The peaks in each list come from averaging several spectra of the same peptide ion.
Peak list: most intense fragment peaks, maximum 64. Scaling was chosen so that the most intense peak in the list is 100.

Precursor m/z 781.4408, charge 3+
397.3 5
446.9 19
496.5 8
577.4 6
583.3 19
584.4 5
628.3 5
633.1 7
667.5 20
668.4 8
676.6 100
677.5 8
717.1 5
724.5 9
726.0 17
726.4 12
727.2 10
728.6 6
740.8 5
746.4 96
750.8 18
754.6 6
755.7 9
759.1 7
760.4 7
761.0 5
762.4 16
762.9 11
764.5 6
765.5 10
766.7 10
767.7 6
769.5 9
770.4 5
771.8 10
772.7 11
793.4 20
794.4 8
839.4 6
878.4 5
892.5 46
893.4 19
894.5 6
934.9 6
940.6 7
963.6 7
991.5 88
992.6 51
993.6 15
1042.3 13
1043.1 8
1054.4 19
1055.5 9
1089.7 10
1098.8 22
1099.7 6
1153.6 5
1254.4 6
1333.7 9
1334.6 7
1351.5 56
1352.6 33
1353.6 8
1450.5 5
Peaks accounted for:
397.3: b7²⁺
446.9: b8²⁺
577.4: y10²⁺
583.3: b5
584.4: b5 M+1
628.3: y11²⁺
667.5: y12-H2O²⁺
676.6: y12²⁺
724.5: y6
726.0: y13²⁺
793.4: b7
794.4: b7 M+1
839.4: y7
878.4: b16²⁺
892.5: b8
893.4: b8 M+1
934.9: b17²⁺
963.6: a9
991.5: b9
1042.3: b19²⁺
1054.4: y9
1055.5: y9 M+1
1089.7: b20-H2O²⁺
1098.8: b20²⁺
1153.6: y10
1351.5: y12
1352.6: y12 M+1
Putative peptide: REPTVPLVVPTVNTDHLDVIK (0.99)
Modified residues: none
Share of listed intensity explained: 57%
Bonds covered: 13 of 20
Taxon: Schizosaccharomyces pombe

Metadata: The sample was prepared from Schizosaccharomyces pombe. Fragmentation mode: CID. Low-resolution MS/MS; allow 0.5 m/z on fragment masses.